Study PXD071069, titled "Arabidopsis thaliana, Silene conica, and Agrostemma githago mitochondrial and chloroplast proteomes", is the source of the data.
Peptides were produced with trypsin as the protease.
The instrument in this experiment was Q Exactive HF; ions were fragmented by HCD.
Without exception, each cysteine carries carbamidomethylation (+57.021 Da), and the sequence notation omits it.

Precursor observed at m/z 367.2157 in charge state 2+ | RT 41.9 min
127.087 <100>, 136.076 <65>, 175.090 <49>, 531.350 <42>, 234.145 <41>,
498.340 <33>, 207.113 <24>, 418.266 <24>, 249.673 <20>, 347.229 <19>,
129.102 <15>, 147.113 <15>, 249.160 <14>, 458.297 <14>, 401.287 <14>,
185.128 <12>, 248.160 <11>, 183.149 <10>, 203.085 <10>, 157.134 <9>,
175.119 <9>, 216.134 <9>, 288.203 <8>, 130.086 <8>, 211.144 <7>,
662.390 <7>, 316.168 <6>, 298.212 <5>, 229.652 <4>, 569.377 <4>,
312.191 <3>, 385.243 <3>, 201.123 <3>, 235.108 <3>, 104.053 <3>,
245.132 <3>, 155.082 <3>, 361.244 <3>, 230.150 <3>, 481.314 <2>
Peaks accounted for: 175.090 a2, 531.350 y5, 234.145 y2, 418.266 y4, 347.229 y3, 129.102 y1-H2O, 147.113 y1, 203.085 b2, 216.134 y2-H2O, 130.086 y1-NH3, 662.390 y6, 316.168 b3, 298.212 internal-LAL, 385.243 internal-LALS, 201.123 y4-NH3^2, 104.053 immonium M
Candidates:
#1 AMLALSK, probability 99%
Calculated mass: 732.4204 Da
Precursor error: -4.8 ppm
Matched intensity: 41%
Backbone bonds with an ion: 6 of 6
Precursor neutral mass: 732.417 Da
Residues whose order the peaks leave open: none